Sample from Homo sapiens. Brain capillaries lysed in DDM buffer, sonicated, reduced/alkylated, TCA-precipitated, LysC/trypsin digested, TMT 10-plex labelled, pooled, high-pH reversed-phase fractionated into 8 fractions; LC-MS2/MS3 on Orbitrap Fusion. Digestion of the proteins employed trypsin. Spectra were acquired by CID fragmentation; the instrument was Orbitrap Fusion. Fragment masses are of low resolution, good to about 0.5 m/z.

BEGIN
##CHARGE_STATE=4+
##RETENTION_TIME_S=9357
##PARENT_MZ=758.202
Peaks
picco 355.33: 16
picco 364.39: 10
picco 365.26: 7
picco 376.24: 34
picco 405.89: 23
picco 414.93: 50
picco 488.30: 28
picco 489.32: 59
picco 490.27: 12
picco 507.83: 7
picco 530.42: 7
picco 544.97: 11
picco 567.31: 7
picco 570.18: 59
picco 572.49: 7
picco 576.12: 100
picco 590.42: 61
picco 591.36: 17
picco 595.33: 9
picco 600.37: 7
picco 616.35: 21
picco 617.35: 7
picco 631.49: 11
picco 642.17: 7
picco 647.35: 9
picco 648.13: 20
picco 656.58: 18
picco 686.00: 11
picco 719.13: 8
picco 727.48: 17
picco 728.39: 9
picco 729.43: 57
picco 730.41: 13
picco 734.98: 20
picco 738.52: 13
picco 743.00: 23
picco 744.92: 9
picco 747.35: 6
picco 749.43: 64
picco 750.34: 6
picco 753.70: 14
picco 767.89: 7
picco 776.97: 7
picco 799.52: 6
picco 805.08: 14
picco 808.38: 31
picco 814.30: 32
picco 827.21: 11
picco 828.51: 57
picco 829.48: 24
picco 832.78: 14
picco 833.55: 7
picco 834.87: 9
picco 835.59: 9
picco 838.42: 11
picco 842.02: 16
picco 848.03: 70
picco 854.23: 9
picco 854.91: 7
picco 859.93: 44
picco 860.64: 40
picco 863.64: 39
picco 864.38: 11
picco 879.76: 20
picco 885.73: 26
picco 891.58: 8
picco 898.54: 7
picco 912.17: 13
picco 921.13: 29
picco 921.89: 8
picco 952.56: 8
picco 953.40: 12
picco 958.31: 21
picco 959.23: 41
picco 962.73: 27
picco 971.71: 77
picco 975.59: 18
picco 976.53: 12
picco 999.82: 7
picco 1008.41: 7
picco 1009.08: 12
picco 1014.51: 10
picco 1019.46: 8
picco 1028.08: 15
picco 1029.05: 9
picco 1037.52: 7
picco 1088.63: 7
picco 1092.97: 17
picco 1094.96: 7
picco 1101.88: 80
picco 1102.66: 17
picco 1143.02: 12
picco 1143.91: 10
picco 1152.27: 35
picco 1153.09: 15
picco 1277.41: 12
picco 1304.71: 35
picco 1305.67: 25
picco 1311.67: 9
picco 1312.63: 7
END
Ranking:
1. [TMT6plex]-SVSLIVFLTDGK[TMT6plex]PTVGETHTLK[TMT6plex] (prob. 0.99)
Chemical formula: C130[13C]12H236N29[15N]3O39
Theoretical neutral mass: 3028.7781 Da
Cleavages seen: 13 of 21
Organism: Homo sapiens
Precursor neutral mass: 3028.779 Da
Residues whose order the peaks leave open: S1-L4, V6-F7, G11-K12, P13-T14, G16-T18
Interpreted peaks: [(364.39, "y4++"), (376.24, "y1+"), (414.93, "y5++ or b6++"), (489.32, "y2+"), (490.27, "y2+ isotope"), (507.83, "y7++"), (576.12, "y12+++"), (590.42, "y3+"), (591.36, "y3+ isotope"), (616.35, "b4+"), (617.35, "b4+ isotope"), (656.58, "y10++"), (727.48, "y4+"), (728.39, "y4+ isotope"), (729.43, "b5+"), (730.41, "b5+ isotope"), (753.70, "precursor-H2O++++"), (814.30, "b19+++"), (828.51, "y5+ or b6+"), (848.03, "b20+++"), (859.93, "b12++"), (863.64, "y12++"), (921.13, "y13++"), (959.23, "b14++"), (971.71, "y14++"), (975.59, "b7+"), (976.53, "b7+ isotope"), (1009.08, "b15++"), (1014.51, "y7+"), (1028.08, "y15++ or b16-H2O++"), (1088.63, "b8+"), (1101.88, "y16++ or b17++"), (1152.27, "b18++"), (1304.71, "b10+"), (1305.67, "b10+ isotope"), (1311.67, "y10+"), (1312.63, "y10+ isotope")]